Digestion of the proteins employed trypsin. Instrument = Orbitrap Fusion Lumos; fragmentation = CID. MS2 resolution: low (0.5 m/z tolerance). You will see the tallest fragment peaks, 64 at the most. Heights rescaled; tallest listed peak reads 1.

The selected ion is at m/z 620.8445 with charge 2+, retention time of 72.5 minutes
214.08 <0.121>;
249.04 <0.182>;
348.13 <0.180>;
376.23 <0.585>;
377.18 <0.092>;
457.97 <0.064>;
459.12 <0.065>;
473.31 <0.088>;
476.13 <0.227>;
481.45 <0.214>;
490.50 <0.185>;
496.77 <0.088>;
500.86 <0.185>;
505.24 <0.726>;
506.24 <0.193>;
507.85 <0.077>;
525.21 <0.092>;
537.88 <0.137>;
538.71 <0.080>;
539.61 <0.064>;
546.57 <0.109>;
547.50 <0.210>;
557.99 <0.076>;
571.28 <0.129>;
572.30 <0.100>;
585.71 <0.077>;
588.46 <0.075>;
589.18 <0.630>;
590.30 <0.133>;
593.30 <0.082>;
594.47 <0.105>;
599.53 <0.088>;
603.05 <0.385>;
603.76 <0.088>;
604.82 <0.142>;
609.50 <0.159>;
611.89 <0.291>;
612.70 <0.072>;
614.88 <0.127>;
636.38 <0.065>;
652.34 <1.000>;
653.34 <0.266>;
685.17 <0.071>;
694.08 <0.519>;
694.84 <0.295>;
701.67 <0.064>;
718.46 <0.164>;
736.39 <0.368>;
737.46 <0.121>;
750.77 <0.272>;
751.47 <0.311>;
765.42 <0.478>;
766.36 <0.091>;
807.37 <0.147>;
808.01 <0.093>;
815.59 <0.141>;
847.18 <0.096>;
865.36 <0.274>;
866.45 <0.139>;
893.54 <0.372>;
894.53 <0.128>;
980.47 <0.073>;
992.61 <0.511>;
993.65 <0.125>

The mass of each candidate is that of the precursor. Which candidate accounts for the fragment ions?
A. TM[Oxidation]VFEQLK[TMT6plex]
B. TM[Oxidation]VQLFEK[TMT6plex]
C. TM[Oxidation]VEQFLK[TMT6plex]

The peptide is TM[Oxidation]VQLFEK[TMT6plex] (B). Matching the b and y ions to the spectrum gives 7 for A, 13 for B and 9 for C.

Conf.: 99%
Ions assigned:
mz,ion
249.04,b2
348.13,b3
376.23,y1
377.18,y1 isotope
459.12,b4-NH3
476.13,b4
496.77,y6(2+)
505.24,y2
506.24,y2 isotope
571.28,b5-H2O
589.18,b5
590.30,b5 isotope
611.89,parent-H2O(2+)
652.34,y3
653.34,y3 isotope
736.39,b6
737.46,b6 isotope
765.42,y4
766.36,y4 isotope
865.36,b7
866.45,b7 isotope
893.54,y5
894.53,y5 isotope
992.61,y6
993.65,y6 isotope